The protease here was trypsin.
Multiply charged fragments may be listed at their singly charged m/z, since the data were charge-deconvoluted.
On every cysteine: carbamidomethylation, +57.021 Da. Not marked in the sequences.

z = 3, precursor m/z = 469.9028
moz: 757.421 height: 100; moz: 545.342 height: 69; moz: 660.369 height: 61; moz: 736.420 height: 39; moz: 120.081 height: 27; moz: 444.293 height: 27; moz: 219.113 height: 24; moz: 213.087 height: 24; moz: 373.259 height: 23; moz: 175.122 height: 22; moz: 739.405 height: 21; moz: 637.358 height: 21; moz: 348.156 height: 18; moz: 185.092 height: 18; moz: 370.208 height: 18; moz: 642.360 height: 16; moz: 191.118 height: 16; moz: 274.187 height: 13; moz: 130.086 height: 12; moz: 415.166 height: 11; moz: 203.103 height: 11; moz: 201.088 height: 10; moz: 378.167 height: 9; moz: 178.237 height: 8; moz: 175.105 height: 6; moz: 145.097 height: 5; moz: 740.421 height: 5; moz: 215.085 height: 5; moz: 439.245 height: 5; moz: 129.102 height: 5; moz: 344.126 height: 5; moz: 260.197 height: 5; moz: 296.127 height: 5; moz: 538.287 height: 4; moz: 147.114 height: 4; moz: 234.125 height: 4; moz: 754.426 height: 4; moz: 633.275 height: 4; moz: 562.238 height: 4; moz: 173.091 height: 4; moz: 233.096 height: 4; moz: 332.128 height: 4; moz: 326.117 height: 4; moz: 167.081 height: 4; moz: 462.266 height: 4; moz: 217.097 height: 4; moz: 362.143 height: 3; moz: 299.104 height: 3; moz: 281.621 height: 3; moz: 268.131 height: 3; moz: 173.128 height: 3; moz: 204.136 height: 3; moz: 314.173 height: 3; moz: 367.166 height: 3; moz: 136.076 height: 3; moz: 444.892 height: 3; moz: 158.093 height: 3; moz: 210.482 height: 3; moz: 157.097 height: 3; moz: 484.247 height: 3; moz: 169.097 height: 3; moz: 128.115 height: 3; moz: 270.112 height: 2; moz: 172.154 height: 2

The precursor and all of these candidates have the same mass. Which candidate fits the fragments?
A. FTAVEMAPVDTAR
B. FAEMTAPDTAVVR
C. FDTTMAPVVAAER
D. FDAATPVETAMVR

Which one? B, FAEMTAPDTAVVR. Matching b and y ions: 1 for A, 9 for B, 1 for C and 2 for D.

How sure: 99%
Peak identities:
ion	m/z
imm F	120.081
int TA-CO	145.097
y(1)-NH3	158.093
int AP	169.097
int TA	173.091
y(1)	175.122
int PD-CO	185.092
a(2)	191.118
int AE	201.088
int PD	213.087
int MT-H2O	215.085
b(2)	219.113
int MT	233.096
y(2)	274.187
int AEM	332.128
b(3)	348.156
y(7)-H2O²⁺	370.208
y(3)	373.259
y(4)	444.293
y(5)	545.342
b(5)-H2O	562.238
b(6)-H2O	633.275
y(6)-H2O	642.360
y(6)	660.369
y(7)-H2O	739.405
y(7)	757.421